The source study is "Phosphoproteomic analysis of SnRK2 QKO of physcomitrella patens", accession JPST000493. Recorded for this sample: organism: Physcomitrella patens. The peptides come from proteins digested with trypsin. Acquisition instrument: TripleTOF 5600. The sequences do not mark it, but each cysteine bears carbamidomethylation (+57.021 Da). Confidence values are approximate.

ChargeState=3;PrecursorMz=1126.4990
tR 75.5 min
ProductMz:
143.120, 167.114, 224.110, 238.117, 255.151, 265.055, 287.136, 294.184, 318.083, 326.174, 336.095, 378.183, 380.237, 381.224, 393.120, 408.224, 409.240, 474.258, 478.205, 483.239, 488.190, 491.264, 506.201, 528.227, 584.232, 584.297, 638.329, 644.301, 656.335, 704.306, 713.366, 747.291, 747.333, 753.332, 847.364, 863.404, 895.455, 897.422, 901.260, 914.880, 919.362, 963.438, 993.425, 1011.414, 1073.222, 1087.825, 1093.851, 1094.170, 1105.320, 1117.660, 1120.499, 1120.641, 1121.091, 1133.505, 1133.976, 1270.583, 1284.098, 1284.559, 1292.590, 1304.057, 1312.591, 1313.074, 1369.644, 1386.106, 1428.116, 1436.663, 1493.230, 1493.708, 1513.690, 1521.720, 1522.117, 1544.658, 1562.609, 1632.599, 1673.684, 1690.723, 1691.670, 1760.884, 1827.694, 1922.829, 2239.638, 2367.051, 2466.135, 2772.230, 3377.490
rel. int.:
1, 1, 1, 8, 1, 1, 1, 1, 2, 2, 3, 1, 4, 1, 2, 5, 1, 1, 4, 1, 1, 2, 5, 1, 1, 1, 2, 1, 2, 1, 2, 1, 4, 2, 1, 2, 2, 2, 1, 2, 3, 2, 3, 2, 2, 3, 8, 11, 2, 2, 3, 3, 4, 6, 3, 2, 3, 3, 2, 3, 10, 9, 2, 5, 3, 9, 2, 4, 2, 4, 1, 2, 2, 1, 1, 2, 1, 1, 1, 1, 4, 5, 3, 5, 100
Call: S[+79.9663]PAGITFGTVTPEVLHQQQEEEGDEGEQER, very likely, 90%
Monoisotopic mass: 3376.4733 Da
Error: +0.6 ppm
Cleavages seen: 14 of 29
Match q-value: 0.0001
Annotation: 238.117 b3-H3PO4 | 265.055 b2 | 287.136 y2-NH3 | 318.083 b3-H2O | 326.174 int. PEV | 336.095 b3 | 393.120 b4 | 408.224 b5-H3PO4 | 488.190 b5-H2O | 506.201 b5 | 656.335 b7-H3PO4 | 713.366 b8-H3PO4 | 747.333 y6 | 919.362 y8 | 993.425 b10-H2O | 1093.851 p-H3PO4^3+ | 1120.499 p-H2O^3+ | 1133.505 y19^2+ | 1284.098 y22^2+ | 1304.057 y23-NH3^2+ | 1312.591 y23^2+ | 1386.106 y24^2+ | 1428.116 y25-NH3^2+ | 1436.663 y25^2+ | 1493.230 y26^2+ | 1521.720 y27^2+ | 1562.609 y13 | 1673.684 y14-NH3 | 1690.723 y14 | 1922.829 y16-H2O | 2367.051 y20 | 2466.135 y21 | 3377.490 p